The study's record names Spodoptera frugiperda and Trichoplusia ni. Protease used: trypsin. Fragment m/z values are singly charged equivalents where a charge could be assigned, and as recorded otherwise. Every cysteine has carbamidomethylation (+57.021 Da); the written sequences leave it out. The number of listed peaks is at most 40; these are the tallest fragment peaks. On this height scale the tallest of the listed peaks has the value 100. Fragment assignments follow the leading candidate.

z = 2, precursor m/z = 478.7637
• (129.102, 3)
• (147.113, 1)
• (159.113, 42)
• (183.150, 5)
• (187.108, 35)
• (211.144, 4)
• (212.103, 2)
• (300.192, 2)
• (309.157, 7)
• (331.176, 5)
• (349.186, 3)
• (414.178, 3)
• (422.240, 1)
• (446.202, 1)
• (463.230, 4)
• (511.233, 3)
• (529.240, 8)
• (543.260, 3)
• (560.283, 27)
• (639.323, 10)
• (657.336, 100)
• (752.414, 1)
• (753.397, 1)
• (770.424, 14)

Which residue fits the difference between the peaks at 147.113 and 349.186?
The gap comes to 202.073. The residue that fits is tryptophan (W) with oxidation, residue mass 202.074.

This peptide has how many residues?
A total of 8 residues.

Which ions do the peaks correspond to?
147.113: y1 +K, 349.186: y2 +W[Oxidation], 463.230: y3 +N, 560.283: y4 +P, 657.336: y5 +P, 770.424: y6 +L, 187.108: b2 +SV, 300.192: b3 +L, 129.102: y1-H2O, 331.176: y2-H2O, 446.202: y3-NH3, 543.260: y4-NH3, 753.397: y6-NH3, 159.113: a2, 183.150: internal LP-CO, 211.144: internal LP, 212.103: internal PN, 309.157: internal PPN, 414.178: internal PNW[Oxidation], 422.240: internal LPPN, 511.233: internal PPNW[Oxidation]

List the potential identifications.
SVLPPNW[Oxidation]K
Match probability: 90%
Close rivals: none

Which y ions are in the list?
y1, y2, y3, y4, y5 and y6.

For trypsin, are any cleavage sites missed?
It has none.